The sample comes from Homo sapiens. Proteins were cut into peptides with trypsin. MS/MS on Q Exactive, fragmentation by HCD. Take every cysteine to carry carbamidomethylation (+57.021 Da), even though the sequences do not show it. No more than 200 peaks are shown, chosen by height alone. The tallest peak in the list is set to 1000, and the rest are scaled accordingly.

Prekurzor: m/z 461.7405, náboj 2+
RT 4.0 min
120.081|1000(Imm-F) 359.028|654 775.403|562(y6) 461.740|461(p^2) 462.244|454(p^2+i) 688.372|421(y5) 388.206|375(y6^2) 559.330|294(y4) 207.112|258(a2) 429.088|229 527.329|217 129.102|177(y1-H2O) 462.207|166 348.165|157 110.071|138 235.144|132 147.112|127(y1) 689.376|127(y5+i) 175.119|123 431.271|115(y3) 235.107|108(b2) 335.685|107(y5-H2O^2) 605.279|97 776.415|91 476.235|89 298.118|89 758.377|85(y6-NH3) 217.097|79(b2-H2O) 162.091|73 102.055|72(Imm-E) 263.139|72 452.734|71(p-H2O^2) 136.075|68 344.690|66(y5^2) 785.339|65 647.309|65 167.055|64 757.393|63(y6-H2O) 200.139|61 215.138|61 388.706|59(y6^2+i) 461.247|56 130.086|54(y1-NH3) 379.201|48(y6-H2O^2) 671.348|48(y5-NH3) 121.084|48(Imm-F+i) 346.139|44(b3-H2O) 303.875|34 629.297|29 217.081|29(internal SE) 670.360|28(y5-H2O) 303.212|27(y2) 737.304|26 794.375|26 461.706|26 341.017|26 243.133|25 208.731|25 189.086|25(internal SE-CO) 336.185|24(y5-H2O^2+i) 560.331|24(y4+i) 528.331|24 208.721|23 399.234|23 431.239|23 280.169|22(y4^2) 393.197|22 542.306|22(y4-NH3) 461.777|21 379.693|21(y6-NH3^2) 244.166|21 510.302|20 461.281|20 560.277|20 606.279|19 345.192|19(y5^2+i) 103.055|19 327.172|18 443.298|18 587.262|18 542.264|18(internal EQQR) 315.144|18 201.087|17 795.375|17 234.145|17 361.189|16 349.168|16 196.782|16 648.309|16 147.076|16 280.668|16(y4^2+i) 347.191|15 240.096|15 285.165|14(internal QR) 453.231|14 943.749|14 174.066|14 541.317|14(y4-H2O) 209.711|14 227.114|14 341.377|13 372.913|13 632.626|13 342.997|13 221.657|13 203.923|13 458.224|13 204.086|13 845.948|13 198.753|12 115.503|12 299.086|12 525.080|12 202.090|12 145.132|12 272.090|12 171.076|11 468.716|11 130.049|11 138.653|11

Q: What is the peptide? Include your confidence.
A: FSEQQRK
ID confidence: firm
Other candidates: none close

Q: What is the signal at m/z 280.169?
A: Ion: y4^2. m/z: 280.169. Corresponds to the last 4 residues (QQRK), charge 2+.

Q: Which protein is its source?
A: Latent-transforming growth factor beta-binding protein 1 (LTBP1, Q14766), residues 906 to 912.